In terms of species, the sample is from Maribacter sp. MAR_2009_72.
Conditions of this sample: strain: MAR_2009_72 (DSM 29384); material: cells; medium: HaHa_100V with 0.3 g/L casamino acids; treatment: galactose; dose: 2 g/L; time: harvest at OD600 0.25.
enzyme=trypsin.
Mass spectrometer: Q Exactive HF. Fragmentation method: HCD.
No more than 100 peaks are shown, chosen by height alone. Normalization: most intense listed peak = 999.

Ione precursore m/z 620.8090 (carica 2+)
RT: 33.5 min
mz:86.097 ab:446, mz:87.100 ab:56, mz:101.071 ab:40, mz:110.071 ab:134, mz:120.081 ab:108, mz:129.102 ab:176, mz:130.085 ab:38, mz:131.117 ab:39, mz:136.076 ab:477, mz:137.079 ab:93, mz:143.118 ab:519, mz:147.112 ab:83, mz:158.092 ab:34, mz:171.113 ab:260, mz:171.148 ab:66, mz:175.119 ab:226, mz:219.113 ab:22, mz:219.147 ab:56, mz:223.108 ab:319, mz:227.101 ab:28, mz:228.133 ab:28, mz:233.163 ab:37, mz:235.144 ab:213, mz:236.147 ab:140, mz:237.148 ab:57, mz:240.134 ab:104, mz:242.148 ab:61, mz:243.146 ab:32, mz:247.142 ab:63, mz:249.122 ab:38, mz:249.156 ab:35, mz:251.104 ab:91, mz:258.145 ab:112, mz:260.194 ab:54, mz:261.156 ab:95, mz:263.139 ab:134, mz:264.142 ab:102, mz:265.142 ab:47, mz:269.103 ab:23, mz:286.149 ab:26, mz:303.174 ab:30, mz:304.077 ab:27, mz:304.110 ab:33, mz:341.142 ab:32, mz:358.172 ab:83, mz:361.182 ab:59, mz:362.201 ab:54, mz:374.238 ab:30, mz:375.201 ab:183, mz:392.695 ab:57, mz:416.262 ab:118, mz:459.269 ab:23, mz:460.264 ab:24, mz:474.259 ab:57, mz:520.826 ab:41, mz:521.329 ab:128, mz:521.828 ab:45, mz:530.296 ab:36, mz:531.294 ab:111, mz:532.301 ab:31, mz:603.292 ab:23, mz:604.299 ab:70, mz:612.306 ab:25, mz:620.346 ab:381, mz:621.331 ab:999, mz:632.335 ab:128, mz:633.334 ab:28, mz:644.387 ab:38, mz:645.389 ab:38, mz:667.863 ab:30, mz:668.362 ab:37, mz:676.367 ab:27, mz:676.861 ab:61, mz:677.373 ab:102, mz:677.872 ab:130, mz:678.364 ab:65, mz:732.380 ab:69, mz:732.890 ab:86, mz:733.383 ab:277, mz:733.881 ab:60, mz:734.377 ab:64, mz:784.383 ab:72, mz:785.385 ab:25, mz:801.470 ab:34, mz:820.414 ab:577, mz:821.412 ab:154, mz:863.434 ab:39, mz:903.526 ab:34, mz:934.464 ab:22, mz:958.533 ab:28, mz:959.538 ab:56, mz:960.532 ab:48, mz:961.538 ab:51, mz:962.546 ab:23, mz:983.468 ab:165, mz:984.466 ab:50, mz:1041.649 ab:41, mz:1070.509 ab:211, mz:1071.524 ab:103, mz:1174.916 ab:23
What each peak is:
y1 175.119
y2 303.174
y3 416.262
y5 632.335
y6 733.383
y7 820.414
y9 1070.509
b2 171.113
b3 258.145
y1-NH3 158.092
y2-NH3 286.149
b3-H2O 240.134
a2 143.118
int SY-CO 223.108
int IQ 242.148
int SY 251.104
imm L/I 86.097
imm Q 101.071
imm Y 136.076
imm L/I isotope 87.100
imm Y isotope 137.079
y5 isotope 633.334
y7 isotope 821.412
Assignment: GISYSTTDIQR (probable)
Mods: none
Chemical formula: C52H85N15O20
Precursor error: -4.9 ppm
Cleavages seen: 8 of 10
Residues whose order the peaks leave open: G1-I2, T7-D8